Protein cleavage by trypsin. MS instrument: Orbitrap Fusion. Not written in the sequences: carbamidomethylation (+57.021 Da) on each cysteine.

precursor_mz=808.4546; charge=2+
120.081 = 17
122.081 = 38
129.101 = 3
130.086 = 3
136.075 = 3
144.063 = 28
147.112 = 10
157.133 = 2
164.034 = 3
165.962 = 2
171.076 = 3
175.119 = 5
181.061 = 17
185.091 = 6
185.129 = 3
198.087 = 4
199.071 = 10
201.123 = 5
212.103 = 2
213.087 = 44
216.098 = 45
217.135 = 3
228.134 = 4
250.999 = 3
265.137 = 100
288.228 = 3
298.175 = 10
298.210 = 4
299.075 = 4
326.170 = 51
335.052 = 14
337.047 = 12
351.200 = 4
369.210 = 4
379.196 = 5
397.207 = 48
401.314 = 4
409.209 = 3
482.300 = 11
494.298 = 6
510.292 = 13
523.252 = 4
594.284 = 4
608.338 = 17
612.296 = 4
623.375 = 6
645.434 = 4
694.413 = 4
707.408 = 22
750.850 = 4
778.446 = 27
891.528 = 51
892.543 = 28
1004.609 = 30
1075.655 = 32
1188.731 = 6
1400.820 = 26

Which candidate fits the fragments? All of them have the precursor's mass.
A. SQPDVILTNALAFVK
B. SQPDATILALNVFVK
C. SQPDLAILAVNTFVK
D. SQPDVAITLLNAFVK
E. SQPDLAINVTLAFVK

SQPDLAILAVNTFVK, labeled C.

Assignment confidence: almost certain
Fragment annotation: y1 at 147.112, y4 at 494.298, y5 at 608.338, y6 at 707.408, y7 at 778.446, y8 at 891.528, y9 at 1004.609, y10 at 1075.655, y11 at 1188.731, y13 at 1400.820, b2 at 216.098, b6 at 612.296, y1-H2O at 129.101, y1-NH3 at 130.086, b2-H2O at 198.087, b2-NH3 at 199.071, b5-H2O at 523.252, b6-H2O at 594.284, int LAI at 298.210, int PDL at 326.170, int PDLA at 397.207, int PDLAI at 510.292, int PDLAIL at 623.375, imm(F) at 120.081